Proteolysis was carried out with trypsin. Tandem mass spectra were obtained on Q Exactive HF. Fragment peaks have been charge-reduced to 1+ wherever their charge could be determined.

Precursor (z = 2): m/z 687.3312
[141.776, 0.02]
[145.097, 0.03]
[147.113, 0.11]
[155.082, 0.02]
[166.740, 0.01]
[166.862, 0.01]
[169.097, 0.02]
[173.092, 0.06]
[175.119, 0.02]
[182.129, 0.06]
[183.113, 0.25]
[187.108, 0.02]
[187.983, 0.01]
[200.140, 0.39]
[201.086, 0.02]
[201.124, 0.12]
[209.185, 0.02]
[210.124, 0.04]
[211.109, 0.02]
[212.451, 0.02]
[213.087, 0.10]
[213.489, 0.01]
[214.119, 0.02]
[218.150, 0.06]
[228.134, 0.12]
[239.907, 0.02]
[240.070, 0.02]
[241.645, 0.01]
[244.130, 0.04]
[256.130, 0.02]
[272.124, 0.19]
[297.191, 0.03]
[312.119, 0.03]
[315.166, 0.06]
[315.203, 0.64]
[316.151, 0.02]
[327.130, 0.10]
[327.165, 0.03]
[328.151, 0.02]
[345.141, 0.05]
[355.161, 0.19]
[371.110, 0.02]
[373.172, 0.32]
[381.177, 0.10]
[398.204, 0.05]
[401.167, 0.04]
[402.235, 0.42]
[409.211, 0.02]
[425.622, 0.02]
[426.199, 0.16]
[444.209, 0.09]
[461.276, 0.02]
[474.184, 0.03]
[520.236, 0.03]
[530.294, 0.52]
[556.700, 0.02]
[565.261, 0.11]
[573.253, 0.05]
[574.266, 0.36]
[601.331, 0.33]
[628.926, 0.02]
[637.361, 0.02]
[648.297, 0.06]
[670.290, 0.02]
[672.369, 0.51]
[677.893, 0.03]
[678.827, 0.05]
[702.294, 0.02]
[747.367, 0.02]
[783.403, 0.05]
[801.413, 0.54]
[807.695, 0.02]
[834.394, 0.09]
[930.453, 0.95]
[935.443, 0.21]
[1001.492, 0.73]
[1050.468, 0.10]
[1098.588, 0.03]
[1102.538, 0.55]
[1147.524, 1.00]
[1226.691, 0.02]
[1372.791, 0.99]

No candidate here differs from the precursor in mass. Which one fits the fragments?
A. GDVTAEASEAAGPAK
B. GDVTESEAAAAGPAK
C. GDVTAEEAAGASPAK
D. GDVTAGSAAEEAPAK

GDVTAEEAAGASPAK, option C. Matched b and y ions stand at 11 for A, 7 for B, 16 for C and 9 for D.

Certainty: high
Ions assigned:
- int TA-CO, 145.097
- y(1), 147.113
- int TA-H2O, 155.082
- int PA, 169.097
- int TA, 173.092
- y(2)-H2O, 200.140
- int AE, 201.086
- y(2)-NH3, 201.124
- y(2), 218.150
- a(3), 244.130
- int ASP, 256.130
- b(3), 272.124
- y(3)-H2O, 297.191
- y(3), 315.203
- int DVT, 316.151
- int ASPA, 327.165
- b(4)-H2O, 355.161
- b(4), 373.172
- int AEEA, 401.167
- y(4), 402.235
- b(5)-H2O, 426.199
- b(5), 444.209
- y(6), 530.294
- b(6), 573.253
- y(7), 601.331
- y(8), 672.369
- b(7), 702.294
- y(9)-H2O, 783.403
- y(9), 801.413
- y(10), 930.453
- y(11), 1001.492
- y(12), 1102.538